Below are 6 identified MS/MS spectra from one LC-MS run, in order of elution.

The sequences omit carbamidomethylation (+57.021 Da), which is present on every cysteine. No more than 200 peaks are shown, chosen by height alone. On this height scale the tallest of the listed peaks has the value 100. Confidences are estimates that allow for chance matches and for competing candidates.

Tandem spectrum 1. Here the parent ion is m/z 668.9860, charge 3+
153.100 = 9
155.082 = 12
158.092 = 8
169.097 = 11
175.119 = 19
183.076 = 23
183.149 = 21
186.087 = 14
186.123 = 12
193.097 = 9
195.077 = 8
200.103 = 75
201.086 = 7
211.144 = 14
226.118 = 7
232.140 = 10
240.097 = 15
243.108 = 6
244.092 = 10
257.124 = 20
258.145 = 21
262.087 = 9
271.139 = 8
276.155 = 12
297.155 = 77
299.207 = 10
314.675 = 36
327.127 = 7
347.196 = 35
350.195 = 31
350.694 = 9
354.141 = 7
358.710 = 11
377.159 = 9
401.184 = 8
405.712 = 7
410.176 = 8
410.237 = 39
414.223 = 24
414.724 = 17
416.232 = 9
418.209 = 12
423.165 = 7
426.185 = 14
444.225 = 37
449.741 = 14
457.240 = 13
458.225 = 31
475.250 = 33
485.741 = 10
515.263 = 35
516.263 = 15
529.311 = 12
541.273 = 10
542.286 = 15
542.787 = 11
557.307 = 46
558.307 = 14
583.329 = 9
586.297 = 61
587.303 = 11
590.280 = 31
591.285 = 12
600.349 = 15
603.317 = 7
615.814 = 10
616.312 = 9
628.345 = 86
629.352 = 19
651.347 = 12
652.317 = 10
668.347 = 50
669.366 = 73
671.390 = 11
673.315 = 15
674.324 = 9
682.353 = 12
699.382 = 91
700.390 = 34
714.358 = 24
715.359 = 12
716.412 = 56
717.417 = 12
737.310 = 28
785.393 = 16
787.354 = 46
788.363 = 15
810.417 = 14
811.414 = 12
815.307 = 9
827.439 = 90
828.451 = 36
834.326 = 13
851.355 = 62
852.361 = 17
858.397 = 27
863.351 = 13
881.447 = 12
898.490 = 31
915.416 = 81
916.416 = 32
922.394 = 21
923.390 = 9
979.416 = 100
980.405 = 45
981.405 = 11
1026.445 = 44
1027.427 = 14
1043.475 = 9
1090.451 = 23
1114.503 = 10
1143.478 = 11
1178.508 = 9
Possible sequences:
1. LPAQFAAQAQGANM[+15.9949]DQAEK | probable
Peak assignments: 276.155 = y2, 347.196 = y3, 475.250 = y4, 590.280 = y5, 737.310 = y6, 851.355 = y7, 426.185 = y7²⁺, 922.394 = y8, 979.416 = y9, 1178.508 = y11, 211.144 = b2, 410.237 = b4, 557.307 = b5, 628.345 = b6, 699.382 = b7, 827.439 = b8, 898.490 = b9, 258.145 = y2-H2O, 457.240 = y4-H2O, 458.225 = y4-NH3, 673.315 = y6-CH4SO, 787.354 = y7-CH4SO, 834.326 = y7-NH3, 858.397 = y8-CH4SO, 915.416 = y9-CH4SO, 1043.475 = y10-CH4SO, 1090.451 = y10-NH3, 682.353 = b7-NH3, 810.417 = b8-NH3, 881.447 = b9-NH3, 183.149 = a2, 529.311 = a5, 600.349 = a6, 671.390 = a7, 158.092 = internal QG-CO, 169.097 = internal PA, 183.076 = internal AE-H2O, 186.087 = internal QG, 200.103 = internal AQ, 201.086 = internal AE, 243.108 = internal GAN, 244.092 = internal DQ, 257.124 = internal AQG, 262.087 = internal NM[+15.9949], 271.139 = internal AAQ, 297.155 = internal PAQ, 418.209 = internal AQFA, 444.225 = internal PAQF, 515.263 = internal PAQFA, 586.297 = internal PAQFAA, 516.263 = internal PAQFA isotope, 558.307 = b5 isotope, 587.303 = internal PAQFAA isotope, 591.285 = y5 isotope, 629.352 = b6 isotope, 674.324 = y6-CH4SO isotope, 700.390 = b7 isotope, 788.363 = y7-CH4SO isotope, 811.414 = b8-NH3 isotope, 852.361 = y7 isotope, 916.416 = y9-CH4SO isotope, 923.390 = y8 isotope

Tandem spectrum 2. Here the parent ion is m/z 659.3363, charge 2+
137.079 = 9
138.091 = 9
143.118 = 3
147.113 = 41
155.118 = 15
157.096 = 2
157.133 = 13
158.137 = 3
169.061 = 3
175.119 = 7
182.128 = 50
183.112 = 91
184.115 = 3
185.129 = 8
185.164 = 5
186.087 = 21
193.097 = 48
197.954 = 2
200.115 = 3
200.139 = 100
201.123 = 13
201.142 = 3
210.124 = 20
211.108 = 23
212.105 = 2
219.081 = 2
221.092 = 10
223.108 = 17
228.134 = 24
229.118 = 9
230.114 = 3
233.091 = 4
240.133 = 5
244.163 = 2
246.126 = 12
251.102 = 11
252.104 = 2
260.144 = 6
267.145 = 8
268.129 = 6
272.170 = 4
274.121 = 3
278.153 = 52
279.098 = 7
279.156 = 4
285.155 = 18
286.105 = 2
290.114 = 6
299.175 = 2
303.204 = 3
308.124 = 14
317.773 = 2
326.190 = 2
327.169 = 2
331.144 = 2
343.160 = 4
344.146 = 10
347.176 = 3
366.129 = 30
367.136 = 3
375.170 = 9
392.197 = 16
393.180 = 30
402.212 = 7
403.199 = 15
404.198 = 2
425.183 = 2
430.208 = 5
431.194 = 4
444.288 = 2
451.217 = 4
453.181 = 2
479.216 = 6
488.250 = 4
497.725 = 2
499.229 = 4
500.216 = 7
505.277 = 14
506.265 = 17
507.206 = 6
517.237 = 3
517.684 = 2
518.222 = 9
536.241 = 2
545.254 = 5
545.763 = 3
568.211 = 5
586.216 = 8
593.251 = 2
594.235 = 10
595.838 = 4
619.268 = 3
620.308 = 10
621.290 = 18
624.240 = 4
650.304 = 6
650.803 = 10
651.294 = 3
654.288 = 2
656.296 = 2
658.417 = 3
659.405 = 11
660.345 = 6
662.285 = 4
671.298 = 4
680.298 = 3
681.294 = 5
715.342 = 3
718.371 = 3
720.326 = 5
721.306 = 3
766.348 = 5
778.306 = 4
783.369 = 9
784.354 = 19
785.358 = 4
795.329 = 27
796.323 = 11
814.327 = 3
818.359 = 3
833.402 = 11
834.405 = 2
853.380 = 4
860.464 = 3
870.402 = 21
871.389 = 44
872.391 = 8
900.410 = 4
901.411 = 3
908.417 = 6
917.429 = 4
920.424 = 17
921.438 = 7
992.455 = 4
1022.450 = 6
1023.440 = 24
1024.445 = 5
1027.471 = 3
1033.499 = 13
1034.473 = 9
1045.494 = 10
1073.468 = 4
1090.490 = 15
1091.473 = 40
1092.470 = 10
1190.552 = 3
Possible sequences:
1. ANVLSLTEEGER | probable
Peak assignments: 175.119 = y1, 619.268 = y5, 720.326 = y6, 833.402 = y7, 920.424 = y8, 1033.499 = y9, 186.087 = b2, 285.155 = b3, 169.061 = b2-NH3, 267.145 = b3-H2O, 268.129 = b3-NH3, 834.405 = y7 isotope
Another precursor seems to contribute: QVGYSYDINMK/2 at m/z 659.31, with 147.113 = y1, 228.134 = b2, 278.153 = y2, 392.197 = y3, 505.277 = y4, 620.308 = y5, 783.369 = y6, 870.402 = y7, 1090.490 = y9

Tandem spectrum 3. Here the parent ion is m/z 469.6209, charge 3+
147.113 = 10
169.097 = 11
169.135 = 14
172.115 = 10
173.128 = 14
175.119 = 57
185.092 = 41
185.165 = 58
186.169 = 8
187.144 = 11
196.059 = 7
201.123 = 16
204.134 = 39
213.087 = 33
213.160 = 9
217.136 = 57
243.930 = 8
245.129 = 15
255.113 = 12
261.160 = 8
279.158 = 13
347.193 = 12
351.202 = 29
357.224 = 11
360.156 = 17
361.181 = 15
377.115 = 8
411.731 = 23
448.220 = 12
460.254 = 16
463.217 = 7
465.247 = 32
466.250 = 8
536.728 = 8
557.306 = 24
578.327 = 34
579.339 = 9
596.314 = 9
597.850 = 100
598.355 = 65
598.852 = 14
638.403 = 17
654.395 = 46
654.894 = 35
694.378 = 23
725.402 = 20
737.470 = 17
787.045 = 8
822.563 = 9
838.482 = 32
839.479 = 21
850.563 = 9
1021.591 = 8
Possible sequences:
1. VLSLRPALPVADR | secure
Peak assignments: 175.119 = y1, 361.181 = y3, 460.254 = y4, 557.306 = y5, 279.158 = y5²⁺, 838.482 = y8, 597.850 = y11²⁺, 654.395 = y12²⁺, 213.160 = b2, 737.470 = b7, 850.563 = b8, 185.165 = a2, 822.563 = a8, 357.224 = internal SLR, 186.169 = a2 isotope, 598.355 = y11²⁺ isotope, 598.852 = y11²⁺ 2nd isotope, 654.894 = y12²⁺ isotope, 839.479 = y8 isotope

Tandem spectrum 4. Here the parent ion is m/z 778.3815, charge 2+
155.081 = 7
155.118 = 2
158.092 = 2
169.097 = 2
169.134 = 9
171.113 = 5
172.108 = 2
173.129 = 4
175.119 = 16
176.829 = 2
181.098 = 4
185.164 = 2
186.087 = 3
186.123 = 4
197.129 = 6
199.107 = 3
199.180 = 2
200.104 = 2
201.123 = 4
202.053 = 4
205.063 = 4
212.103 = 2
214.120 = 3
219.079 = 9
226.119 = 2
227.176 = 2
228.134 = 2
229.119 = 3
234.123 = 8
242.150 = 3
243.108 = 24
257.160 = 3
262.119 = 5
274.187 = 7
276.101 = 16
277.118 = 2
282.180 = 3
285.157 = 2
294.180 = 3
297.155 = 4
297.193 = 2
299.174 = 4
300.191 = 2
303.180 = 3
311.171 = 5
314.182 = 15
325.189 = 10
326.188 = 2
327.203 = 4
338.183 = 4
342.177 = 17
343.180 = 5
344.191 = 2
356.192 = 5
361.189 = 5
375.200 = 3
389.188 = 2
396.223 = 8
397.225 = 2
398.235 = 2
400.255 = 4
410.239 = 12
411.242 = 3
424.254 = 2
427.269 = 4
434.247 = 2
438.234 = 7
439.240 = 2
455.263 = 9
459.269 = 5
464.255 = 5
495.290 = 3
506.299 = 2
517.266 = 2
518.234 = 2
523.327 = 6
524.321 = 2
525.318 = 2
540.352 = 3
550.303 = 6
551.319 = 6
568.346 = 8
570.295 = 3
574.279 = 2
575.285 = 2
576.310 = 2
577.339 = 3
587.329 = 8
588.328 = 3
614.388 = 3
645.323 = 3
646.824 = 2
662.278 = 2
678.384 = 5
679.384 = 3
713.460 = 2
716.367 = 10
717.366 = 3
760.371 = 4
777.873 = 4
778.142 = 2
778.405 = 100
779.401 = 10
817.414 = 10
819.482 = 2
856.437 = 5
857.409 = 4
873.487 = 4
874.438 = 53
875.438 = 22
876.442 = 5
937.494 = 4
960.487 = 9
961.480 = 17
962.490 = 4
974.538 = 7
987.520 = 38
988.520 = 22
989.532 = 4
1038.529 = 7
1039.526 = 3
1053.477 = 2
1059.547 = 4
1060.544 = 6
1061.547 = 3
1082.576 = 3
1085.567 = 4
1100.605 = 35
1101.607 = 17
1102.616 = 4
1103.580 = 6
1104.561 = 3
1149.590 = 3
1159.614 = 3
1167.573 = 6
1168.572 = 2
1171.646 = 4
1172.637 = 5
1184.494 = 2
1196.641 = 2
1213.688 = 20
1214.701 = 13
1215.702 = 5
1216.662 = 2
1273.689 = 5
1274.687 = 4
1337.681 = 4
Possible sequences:
1. AM[+15.9949]GLETCVTLGM[+15.9949]LK | probable
Peak assignments: 464.255 = y4, 577.339 = y5, 678.384 = y6, 1038.529 = y9, 1167.573 = y10, 1337.681 = y12, 219.079 = b2, 276.101 = b3, 389.188 = b4, 400.255 = y4-CH4SO, 614.388 = y6-CH4SO, 873.487 = y8-CH4SO, 974.538 = y9-CH4SO, 1103.580 = y10-CH4SO, 1216.662 = y11-CH4SO, 1273.689 = y12-CH4SO, 155.081 = b2-CH4SO, 212.103 = b3-CH4SO, 325.189 = b4-CH4SO, 361.189 = a4, 679.384 = y6 isotope, 1039.526 = y9 isotope, 1168.572 = y10 isotope, 1274.687 = y12-CH4SO isotope
Another precursor seems to contribute: GANVLLLGTEQGVQR/2 at m/z 777.94, with 175.119 = y1, 243.108 = b3, 303.180 = y2, 342.177 = b4, 455.263 = b5, 459.269 = y4, 568.346 = b6, 587.329 = y5, 716.367 = y6, 817.414 = y7, 874.438 = y8, 987.520 = y9, 1100.605 = y10, 1213.688 = y11

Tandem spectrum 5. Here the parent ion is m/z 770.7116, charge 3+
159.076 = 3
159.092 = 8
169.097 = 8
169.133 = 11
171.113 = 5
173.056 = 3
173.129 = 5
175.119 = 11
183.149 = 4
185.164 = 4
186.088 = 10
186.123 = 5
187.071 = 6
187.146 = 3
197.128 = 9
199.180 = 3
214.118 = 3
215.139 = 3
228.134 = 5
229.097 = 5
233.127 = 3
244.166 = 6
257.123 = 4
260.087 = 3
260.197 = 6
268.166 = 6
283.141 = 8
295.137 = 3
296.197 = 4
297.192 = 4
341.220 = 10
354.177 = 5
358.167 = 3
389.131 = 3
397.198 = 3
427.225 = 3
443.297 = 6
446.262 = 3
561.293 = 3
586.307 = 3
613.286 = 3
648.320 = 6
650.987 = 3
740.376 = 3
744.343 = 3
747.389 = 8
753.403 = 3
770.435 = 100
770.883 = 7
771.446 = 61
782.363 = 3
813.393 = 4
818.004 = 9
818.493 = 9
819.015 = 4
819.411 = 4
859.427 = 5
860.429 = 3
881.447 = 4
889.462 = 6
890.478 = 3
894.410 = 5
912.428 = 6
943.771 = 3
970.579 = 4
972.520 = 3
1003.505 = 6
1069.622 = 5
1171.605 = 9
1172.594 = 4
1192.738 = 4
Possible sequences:
1. NGGSGVWGPVPMPANAAVSDADLK | probable
Peak assignments: 260.197 = y2, 446.262 = y4, 561.293 = y5, 648.320 = y6, 747.389 = y7, 889.462 = y9, 1003.505 = y10, 1171.605 = y12, 586.307 = y12²⁺, 229.097 = b3, 894.410 = b10-NH3, 257.123 = internal ANA, 283.141 = internal PAN, 354.177 = internal PANA, 389.131 = internal SDAD, 159.092 = immonium W

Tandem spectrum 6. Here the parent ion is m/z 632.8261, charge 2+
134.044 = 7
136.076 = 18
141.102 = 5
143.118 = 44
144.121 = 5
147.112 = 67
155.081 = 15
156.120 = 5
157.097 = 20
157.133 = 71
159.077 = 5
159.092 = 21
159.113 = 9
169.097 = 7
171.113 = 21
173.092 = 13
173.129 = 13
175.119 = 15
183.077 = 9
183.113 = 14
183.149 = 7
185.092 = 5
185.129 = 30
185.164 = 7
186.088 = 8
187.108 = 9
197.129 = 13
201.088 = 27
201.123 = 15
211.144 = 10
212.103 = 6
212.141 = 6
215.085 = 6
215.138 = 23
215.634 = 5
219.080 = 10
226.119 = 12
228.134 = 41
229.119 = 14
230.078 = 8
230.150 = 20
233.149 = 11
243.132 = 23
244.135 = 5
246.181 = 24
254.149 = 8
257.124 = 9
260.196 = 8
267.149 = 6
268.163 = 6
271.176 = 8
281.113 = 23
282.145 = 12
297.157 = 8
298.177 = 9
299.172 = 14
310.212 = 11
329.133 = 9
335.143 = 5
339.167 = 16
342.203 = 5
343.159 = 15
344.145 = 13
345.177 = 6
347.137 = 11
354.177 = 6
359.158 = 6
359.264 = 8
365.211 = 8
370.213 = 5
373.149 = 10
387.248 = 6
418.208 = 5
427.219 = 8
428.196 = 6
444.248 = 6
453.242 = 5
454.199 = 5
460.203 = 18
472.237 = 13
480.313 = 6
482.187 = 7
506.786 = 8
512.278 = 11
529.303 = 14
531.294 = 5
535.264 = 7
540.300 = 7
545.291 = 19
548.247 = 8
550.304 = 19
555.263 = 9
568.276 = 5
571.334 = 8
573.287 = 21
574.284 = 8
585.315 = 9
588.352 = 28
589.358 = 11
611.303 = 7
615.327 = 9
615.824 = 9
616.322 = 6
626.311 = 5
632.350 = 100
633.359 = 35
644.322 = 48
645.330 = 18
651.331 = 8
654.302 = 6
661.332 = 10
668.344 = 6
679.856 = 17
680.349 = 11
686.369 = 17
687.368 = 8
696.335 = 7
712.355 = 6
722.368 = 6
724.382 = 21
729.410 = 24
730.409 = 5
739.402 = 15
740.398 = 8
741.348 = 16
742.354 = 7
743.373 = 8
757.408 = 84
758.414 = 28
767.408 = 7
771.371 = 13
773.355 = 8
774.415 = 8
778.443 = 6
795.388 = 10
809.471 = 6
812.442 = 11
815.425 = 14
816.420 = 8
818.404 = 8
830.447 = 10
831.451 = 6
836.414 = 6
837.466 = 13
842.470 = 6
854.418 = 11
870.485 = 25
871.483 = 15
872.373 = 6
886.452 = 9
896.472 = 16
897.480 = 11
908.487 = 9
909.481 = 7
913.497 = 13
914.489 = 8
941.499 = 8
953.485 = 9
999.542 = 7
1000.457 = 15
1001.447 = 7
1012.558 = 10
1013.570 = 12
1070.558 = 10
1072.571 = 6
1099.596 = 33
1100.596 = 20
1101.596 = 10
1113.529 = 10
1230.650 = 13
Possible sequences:
1. LPSPVTELFFD | probable
Peak assignments: 134.044 = y1, 281.113 = y2, 771.371 = y6, 211.144 = b2, 298.177 = b3, 724.382 = b7, 837.466 = b8, 183.149 = a2, 809.471 = a8

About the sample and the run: The sample material stems from Cupriavidus metallidurans CH34. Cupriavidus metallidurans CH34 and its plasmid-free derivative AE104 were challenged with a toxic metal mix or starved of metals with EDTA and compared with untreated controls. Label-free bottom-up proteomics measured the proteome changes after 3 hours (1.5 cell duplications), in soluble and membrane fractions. Sample conditions: medium: Tris-buffered mineral salt medium with sodium gluconate. Protease: trypsin. The fragmentation method was HCD, and the measurements were made on Orbitrap Exploris 480.